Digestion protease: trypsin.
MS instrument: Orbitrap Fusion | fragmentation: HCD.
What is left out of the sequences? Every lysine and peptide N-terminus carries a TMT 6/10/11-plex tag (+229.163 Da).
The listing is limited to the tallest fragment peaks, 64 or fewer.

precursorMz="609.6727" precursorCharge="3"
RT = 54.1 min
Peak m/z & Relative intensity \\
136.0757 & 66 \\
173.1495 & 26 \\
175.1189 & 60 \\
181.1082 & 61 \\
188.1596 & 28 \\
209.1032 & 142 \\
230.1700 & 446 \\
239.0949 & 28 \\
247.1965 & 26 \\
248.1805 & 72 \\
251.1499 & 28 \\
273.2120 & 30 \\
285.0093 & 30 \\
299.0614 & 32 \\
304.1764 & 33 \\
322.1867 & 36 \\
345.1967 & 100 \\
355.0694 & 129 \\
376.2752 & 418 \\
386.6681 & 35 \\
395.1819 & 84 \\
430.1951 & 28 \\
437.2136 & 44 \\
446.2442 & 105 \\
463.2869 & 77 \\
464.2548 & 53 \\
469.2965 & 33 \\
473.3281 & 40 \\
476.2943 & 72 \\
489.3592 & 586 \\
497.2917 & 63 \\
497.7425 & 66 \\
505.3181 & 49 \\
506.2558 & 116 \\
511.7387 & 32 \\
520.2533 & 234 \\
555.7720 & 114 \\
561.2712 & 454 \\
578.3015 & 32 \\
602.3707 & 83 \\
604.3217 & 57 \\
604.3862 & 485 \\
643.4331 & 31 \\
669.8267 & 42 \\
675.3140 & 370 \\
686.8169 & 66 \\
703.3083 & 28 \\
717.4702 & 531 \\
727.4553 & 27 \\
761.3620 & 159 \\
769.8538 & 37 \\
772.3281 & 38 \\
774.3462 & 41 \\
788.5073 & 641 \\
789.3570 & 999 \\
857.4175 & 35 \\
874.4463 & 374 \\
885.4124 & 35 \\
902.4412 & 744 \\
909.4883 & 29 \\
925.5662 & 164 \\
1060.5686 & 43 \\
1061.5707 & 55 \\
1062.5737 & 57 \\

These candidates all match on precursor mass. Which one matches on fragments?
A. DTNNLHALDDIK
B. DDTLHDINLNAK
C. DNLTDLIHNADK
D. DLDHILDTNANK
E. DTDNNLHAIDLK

(E)

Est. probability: 99%
Ion assignments: 181.1082: int(HA-CO), 209.1032: int(HA), 230.1700: cleaved tag, 251.1499: int(LH), 322.1867: int(LHA), 345.1967: b1, 376.2752: y1, 437.2136: int(HAID), 446.2442: b2, 463.2869: y6^2, 489.3592: y2, 511.7387: b7-NH3^2, 520.2533: b7^2, 555.7720: b8^2, 561.2712: b3, 604.3862: y3, 669.8267: b10^2, 675.3140: b4, 717.4702: y4, 761.3620: a5, 772.3281: b5-NH3, 788.5073: y5, 789.3570: b5, 874.4463: a6, 885.4124: b6-NH3, 902.4412: b6, 925.5662: y6